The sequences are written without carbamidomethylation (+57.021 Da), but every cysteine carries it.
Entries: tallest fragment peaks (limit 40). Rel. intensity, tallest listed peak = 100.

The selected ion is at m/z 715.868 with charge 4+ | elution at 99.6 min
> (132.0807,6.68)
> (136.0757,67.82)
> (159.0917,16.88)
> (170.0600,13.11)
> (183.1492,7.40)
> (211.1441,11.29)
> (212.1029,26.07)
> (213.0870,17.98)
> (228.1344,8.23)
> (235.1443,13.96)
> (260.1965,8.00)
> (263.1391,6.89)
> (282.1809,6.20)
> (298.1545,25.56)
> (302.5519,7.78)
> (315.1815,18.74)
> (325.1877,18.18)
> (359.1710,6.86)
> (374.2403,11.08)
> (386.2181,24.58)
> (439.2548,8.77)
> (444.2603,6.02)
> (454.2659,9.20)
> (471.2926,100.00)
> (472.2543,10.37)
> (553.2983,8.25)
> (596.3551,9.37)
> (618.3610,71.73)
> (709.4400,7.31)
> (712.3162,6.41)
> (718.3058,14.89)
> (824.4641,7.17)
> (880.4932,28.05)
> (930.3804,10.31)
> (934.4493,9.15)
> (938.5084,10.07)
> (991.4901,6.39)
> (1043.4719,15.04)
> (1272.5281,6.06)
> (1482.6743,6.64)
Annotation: y2 at 260.1965, y3 at 374.2403, y4 at 471.2926, y5 at 618.3610, y7 at 880.4932, b2 at 315.1815, b3 at 386.2181, b5 at 596.3551, b6 at 709.4400, b7 at 824.4641, b8 at 938.5084, b16++ at 934.4493, y4-NH3 at 454.2659, b2-NH3 at 298.1545, int(PL-CO) at 183.1492, int(PL) at 211.1441, int(NP) at 212.1029, int(PD) at 213.0870, int(NL) at 228.1344, int(YV-CO) at 235.1443, int(YV) at 263.1391, int(APL) at 282.1809, int(PNL) at 325.1877, int(FPN) at 359.1710, int(PLID) at 439.2548, int(FPNL) at 472.2543, int(PLIDN) at 553.2983, int(PDFKDD) at 718.3058, immonium Y at 136.0757, immonium W at 159.0917
Hits: {"WKAPLIDNPDFKDDPDLYVFPNLK": 0.99}
Modifications: none; Calculated monoisotopic mass: 2859.4483 Da; Intensity explained: 87%; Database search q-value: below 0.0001; Organism: Cajanus cajan

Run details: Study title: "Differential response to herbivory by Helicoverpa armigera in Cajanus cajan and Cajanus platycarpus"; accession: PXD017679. The specimen is from Cajanus cajan. Experimental condition: material: leaf. The digesting enzyme was trypsin. Instrument used: Q Exactive HF.